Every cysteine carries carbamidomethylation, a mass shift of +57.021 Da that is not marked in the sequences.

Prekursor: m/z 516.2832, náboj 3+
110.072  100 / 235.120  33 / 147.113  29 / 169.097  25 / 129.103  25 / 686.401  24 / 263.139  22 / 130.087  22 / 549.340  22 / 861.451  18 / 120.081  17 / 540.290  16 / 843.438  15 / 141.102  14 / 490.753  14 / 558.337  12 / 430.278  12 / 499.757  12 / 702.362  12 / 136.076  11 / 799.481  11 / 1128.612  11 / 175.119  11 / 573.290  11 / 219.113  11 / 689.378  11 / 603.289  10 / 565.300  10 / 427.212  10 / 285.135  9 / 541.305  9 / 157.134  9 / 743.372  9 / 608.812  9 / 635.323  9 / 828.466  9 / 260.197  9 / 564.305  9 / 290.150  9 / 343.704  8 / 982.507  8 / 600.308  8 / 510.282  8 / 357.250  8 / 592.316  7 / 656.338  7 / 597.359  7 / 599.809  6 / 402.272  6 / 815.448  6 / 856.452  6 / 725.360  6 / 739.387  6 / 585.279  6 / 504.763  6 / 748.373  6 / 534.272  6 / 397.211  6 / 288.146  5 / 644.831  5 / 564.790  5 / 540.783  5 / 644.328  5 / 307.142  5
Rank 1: HPAIDS(fo)VIHFAALK (confidence 0.65); or another sequence or form (confidence 0.35)
Annotation:
m/z 110.072: imm(H)
m/z 120.081: imm(F)
m/z 129.103: y1-18
m/z 130.087: y1-17
m/z 141.102: int(PA-28)
m/z 147.113: y1
m/z 169.097: int(PA)
m/z 219.113: int(FA)
m/z 235.120: b2
m/z 260.197: y2
m/z 285.135: int(HF)
m/z 288.146: b3-18
m/z 290.150: int(FAA)
m/z 343.704: y6(2+)
m/z 397.211: int(PAID)
m/z 402.272: y4
m/z 427.212: int(HFAA)
m/z 490.753: b9-18(2+)
m/z 499.757: b9(2+)
m/z 510.282: precursor-18(3+)
m/z 534.272: b5
m/z 549.340: y5
m/z 573.290: b10(2+)
m/z 599.809: b11-18(2+)
m/z 600.308: b11-18(2+) M+1
m/z 608.812: b11(2+)
m/z 635.323: b12-18(2+)
m/z 644.328: b12(2+)
m/z 644.831: b12(2+) M+1
m/z 686.401: y6
m/z 748.373: b7
m/z 799.481: y7
m/z 843.438: b8-18
m/z 861.451: b8
m/z 1128.612: y10

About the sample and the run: The biological source of the sample is Fusarium graminearum. The study characterises heat shock-induced stress granule-like structures in the wheat pathogen Fusarium graminearum, using purification followed by RNA-seq and proteomics. Proteins in the stress granule-enriched fraction were compared with whole-cell lysate under heat shock to find putative stress granule components, such as the mRNA export factor FgYra1. Cleavage enzyme: trypsin. Which instrument? Q Exactive.